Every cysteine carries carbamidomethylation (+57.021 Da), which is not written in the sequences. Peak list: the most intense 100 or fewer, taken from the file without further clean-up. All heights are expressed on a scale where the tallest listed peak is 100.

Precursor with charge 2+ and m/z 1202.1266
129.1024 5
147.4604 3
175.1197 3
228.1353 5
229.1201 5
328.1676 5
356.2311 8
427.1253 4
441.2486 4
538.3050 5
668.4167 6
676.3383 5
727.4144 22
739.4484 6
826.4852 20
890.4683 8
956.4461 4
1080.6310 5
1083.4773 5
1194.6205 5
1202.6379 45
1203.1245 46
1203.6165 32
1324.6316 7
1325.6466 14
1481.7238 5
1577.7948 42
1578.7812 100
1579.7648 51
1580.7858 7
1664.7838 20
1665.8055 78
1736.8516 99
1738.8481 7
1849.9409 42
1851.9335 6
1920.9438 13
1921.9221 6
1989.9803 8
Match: KVQQALASPGVLEQFMGGGAATSR - 0.90
Modified residues: none
Formula: C103H171N31O33S
Theoretical neutral mass: 2402.2376 Da
Share of listed intensity explained: 16%
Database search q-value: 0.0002
Source protein: Glutathione synthetase (LOC113494305, A0A7E5VJC9)
Residues: 322-345
Precursor neutral mass: 2402.239 Da
Matched peaks: y1+ 175.12, y8+ 676.34, y13+ 1324.63, y16+ 1577.79, y17+ 1664.78, b3+ 356.23, b6+ 668.42, b7+ 739.45, b8+ 826.49, b5-NH3+ 538.31

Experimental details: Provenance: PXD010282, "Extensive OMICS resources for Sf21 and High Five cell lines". The study covers Spodoptera frugiperda and Trichoplusia ni. The sample: strain: High Five; material: cells; extract: tryptic peptides, high pH reversed-phase prefractionated; method: MaxQuant Andromeda peak list, HCD FTMS. For digestion, trypsin was used. Peaks come from MaxQuant's processed lists, in which most multiply charged fragments are given as 1+.